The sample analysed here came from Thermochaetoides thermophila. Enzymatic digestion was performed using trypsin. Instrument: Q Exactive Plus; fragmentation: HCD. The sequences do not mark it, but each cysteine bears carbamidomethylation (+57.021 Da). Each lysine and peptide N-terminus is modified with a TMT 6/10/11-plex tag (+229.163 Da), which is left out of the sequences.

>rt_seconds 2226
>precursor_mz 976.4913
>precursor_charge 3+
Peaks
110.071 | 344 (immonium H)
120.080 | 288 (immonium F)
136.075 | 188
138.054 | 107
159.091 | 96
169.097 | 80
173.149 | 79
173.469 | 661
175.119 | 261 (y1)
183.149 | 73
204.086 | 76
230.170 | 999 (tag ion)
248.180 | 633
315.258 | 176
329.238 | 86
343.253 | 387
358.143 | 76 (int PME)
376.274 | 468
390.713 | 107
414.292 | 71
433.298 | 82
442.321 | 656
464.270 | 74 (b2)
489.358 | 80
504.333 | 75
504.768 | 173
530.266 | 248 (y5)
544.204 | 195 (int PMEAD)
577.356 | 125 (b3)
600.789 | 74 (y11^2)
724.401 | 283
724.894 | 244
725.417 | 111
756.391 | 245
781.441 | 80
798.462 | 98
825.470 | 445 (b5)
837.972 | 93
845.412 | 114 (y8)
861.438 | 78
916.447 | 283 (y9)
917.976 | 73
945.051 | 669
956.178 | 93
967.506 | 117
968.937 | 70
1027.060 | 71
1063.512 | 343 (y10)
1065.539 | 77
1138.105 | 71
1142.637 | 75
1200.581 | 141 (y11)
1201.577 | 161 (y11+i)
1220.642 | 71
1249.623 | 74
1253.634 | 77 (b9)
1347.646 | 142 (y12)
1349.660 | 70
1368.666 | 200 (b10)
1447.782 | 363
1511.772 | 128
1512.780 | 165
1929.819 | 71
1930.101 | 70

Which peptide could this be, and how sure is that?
{"FSLFTPMEADVLFHFASLDNPSGR": "confident"}